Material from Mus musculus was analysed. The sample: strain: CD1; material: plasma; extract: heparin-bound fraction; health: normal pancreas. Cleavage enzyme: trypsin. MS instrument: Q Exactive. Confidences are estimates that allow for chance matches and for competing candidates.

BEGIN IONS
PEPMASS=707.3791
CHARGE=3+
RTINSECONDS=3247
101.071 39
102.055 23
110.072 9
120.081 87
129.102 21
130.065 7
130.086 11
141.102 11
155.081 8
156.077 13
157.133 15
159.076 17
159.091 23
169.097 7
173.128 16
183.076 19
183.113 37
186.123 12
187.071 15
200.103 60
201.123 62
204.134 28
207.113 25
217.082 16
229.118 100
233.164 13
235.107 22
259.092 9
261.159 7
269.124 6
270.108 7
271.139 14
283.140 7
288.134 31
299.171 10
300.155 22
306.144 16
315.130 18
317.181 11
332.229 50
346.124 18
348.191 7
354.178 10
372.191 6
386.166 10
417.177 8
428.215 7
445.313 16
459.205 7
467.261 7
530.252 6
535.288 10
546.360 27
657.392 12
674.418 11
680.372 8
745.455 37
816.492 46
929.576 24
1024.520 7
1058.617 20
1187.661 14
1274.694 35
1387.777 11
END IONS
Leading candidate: LDAQASFLSEELAAQTIK[+57.0215]K [toss-up, 55%] or LDAQASFLSEELAAQTIKK[+57.0215] [long shot, 20%] or other [long shot, 25%]
Same sequence; the site is what is uncertain.
Observed mass: 2119.115 Da
Peaks accounted for under the best match: b2 at 229.118, imm. F at 120.081, a2 at 201.123, int. AQ at 200.103, y2 at 332.229, y7 at 816.492, imm. Q at 101.071, y6 at 745.455, y11 at 1274.694, int. ASF-H2O at 288.134, y4 at 546.360, int. SF-CO at 207.113, y8 at 929.576, imm. E at 102.055, b3 at 300.155, int. SF at 235.107, y1-H2O at 129.102, y9 at 1058.617, int. SEE at 346.124, int. DAQ at 315.130, int. AS at 159.076, int. SE at 217.082, y3 at 445.313, int. ASF at 306.144, int. DA at 187.071, y10 at 1187.661, int. AQA at 271.139, int. FL-CO at 233.164, y5-NH3 at 657.392, y5 at 674.418, y1-NH3 at 130.086, y12 at 1387.777, int. DAQA at 386.166, int. EE at 259.092, int. LSEE at 459.205, int. SFL at 348.191, int. FL at 261.159, b4 at 428.215